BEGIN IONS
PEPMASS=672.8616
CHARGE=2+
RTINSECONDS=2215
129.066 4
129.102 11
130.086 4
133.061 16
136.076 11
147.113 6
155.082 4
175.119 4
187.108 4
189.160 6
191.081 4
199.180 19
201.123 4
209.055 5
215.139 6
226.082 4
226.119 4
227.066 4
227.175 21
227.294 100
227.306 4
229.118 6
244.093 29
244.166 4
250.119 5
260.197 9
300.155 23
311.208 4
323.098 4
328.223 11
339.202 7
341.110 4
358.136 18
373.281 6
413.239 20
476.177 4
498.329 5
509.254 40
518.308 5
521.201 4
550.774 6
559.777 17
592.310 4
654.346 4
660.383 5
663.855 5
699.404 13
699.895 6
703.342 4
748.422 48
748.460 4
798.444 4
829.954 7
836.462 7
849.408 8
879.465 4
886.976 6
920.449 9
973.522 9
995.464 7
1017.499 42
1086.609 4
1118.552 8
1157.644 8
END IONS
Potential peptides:
1. LLTPAEQTGTWK (0.99)
PTMs: none; Elemental formula: C61H97N15O19; Error: +0.1 ppm; Matched intensity: 31%; Bonds covered: 6 of 11; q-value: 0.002; Species: Homo sapiens; Order not fixed by the main ion series: E6-Q7, T8-W11
Matched peaks: 147.113 y1, 592.310 y5, 849.408 y7, 920.449 y8, 1017.499 y9, 509.254 y9^2+, 1118.552 y10, 559.777 y10^2+, 227.175 b2, 328.223 b3, 129.102 y1-H2O, 130.086 y1-NH3, 703.342 y6-NH3, 550.774 y10-H2O^2+, 199.180 a2, 663.855 p-H2O^2+

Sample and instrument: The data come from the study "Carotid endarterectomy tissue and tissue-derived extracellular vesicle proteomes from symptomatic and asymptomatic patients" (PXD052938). The sample under study is from Homo sapiens. The digestion used trypsin. Instrument: Orbitrap Exploris 480; fragmentation: HCD.